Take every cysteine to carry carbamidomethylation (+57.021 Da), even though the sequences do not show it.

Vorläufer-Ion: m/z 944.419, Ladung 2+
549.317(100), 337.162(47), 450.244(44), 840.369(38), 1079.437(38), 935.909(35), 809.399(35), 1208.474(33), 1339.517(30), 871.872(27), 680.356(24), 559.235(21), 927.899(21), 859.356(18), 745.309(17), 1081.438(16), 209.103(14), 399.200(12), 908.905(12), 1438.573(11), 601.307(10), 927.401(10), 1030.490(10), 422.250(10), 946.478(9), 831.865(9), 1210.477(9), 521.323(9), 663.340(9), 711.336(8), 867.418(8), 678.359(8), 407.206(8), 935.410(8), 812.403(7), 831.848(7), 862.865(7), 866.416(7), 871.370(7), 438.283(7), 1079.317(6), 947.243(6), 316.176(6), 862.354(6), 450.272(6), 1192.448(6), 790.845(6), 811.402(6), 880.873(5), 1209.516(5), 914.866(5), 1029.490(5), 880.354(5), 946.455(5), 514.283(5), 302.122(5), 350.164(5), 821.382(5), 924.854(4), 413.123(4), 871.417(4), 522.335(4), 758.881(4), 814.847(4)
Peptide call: AHQLVMEGYNWCHDK [99%]
Modified residues: only the fixed ones
Formula: C82H118N24O24S2
Bonds covered: 13 of 14
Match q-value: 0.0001
Residues whose order the peaks leave open: H13-D14
Ions assigned:
549.317,b5
337.162,b3
450.244,b4
840.369,y13++
1079.437,y8
935.909,parent-NH3++
809.399,b7
1208.474,y9
1339.517,y10
680.356,b6
559.235,y4
859.356,y6
745.309,y5
209.103,b2
399.200,y3
908.905,y14++
1438.573,y11
422.250,a4
521.323,a5
663.340,b6-NH3
935.410,parent-H2O++
831.848,y13-NH3++
862.865,b14-NH3++
866.416,b8
871.370,b14++
862.354,b14-H2O++
1029.490,b9
413.123,int CHD

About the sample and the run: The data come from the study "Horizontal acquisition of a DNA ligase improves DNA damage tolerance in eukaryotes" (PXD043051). Species of origin: Adineta vaga. Digestion protease: trypsin. Which instrument? timsTOF Pro.